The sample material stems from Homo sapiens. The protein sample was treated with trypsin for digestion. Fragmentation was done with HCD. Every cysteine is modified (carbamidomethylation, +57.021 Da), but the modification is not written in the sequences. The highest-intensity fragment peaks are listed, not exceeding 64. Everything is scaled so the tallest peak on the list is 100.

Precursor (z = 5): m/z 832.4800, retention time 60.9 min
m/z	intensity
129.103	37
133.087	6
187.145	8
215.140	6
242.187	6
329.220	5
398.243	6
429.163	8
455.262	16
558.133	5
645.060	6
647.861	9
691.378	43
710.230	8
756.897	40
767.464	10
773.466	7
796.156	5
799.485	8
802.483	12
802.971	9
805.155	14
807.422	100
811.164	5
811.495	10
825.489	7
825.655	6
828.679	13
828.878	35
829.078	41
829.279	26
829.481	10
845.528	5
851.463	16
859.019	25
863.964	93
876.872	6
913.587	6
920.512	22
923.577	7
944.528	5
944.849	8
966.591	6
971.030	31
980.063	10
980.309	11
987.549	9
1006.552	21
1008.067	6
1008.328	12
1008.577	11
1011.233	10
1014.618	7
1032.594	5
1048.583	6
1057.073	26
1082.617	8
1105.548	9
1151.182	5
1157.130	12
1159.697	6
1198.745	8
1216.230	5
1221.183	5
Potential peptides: {"KLSKIETLTLAKNYIKSLTATILTMSSSRLPGLEGPGPK via the M+1 peak": "90%"}
Modifications: none
Formula: C186H322N48O56S
Share of listed intensity explained: 78%
Backbone bonds with an ion: 22 of 38
From protein: Class A basic helix-loop-helix protein 15 (BHLHA15, Q7RTS1)
Protein positions: 110-148
Species: Homo sapiens
Interpreted peaks: 807.422 y16++ | 863.964 y17++ | 691.378 y14++ | 829.078 prec-NH3^5 isotope | 756.897 y15++ | 129.103 y1-H2O | 828.878 prec-NH3^5 | 971.030 y19++ | 1057.073 y21++ | 829.279 prec-NH3^5 2nd isotope | 859.019 b15++ | 920.512 y18++ | 1006.552 y20++ | 455.262 y5 | 851.463 y9 | 828.679 prec-H2O^5 | 1157.130 y23++ | 802.483 b14++ | 811.495 b22+++ isotope | 829.481 prec-NH3^5 3rd isotope | 647.861 y13++ | 1198.745 b11 | 187.145 int TL-CO | 1014.618 b9 | 773.466 b21+++ | 215.140 int TL | 1048.583 y30+++ | 1159.697 b21++ | 913.587 b8 | 398.243 y4 | 242.187 b2 | 966.591 b17++ | 1151.182 b21-NH3++ | 1221.183 y24++ | 811.164 b22+++ | 944.528 y27+++ | 329.220 b3 | 1216.230 b22++